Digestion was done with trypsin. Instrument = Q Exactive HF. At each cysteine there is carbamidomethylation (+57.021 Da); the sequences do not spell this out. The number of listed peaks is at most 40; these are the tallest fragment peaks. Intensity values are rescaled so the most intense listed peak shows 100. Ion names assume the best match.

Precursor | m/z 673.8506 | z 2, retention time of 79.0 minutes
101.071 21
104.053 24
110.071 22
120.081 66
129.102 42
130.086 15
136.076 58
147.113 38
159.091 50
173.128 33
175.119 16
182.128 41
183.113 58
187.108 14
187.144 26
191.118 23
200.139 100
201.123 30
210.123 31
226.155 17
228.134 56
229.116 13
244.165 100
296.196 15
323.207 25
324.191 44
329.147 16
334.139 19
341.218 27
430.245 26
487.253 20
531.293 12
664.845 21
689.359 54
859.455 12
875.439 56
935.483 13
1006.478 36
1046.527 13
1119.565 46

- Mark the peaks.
  - 101.071: a1+
- 104.053: immonium M
- 129.102: y1-H2O+
- 130.086: y1-NH3+
- 147.113: y1+
- 159.091: immonium W
- 200.139: a2+
- 210.123: b2-H2O+
- 226.155: y2-H2O+
- 228.134: b2+
- 244.165: y2+
- 323.207: b3-H2O+
- 324.191: b3-NH3+
- 341.218: b3+
- 430.245: y3+
- 531.293: y4+
- 664.845: prec-H2O++
- 689.359: y6+
- 875.439: y7+
- 1006.478: y8+
- 1119.565: y9+

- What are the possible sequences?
  1. QVLMWSATWPK | 99%

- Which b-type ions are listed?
  b2 and b3.

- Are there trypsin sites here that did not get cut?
  There are none.

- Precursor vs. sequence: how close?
  From the calculated m/z, 673.8499, an error of +1.0 ppm follows.

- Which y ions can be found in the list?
  y1, y2, y3, y4, y6, y7, y8 and y9.